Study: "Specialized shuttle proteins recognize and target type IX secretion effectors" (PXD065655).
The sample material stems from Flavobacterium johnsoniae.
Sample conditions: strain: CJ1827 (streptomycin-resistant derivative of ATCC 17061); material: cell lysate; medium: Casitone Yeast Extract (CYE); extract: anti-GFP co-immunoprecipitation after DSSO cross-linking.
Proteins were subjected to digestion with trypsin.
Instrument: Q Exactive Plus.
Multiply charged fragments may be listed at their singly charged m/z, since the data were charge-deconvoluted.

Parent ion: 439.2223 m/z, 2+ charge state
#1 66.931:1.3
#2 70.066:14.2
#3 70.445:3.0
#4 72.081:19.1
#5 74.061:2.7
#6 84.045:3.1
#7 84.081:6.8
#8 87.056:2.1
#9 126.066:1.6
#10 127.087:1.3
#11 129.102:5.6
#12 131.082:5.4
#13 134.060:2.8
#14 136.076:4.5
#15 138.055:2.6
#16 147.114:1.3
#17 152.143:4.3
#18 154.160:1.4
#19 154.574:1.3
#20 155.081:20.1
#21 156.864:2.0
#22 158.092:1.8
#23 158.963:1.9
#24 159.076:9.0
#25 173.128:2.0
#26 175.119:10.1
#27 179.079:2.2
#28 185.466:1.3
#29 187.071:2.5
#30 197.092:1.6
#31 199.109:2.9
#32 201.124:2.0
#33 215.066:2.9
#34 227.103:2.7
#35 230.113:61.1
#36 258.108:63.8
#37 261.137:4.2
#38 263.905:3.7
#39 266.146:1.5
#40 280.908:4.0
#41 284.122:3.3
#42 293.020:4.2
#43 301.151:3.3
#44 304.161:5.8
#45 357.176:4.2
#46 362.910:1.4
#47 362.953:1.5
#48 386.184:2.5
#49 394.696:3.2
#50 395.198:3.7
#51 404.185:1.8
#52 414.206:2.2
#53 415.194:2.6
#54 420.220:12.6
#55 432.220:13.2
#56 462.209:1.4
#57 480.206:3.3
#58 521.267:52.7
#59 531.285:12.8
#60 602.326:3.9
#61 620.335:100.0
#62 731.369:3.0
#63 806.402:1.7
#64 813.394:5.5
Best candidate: AE(cam)VTGSTR
Match confidence: 50%
Not ruled out: (cam)-AEVTGSTR (35%)
The peaks do not settle the modification site.
Source protein: Large ribosomal subunit protein uL4 (rplD, A5FMY0) | Residues: 55-62
Peak assignments for the first candidate: 175.119 y1; 420.220 y4; 521.267 y5; 261.137 y5^2; 620.335 y6; 806.402 y7; 258.108 b2; 357.176 b3; 158.092 y1-NH3; 602.326 y6-H2O; 394.696 y7-H2O^2; 230.113 a2; 131.082 TG-CO internal; 159.076 TG internal; 173.128 VT-CO internal; 201.124 VT internal; 72.081 imm. V; 74.061 imm. T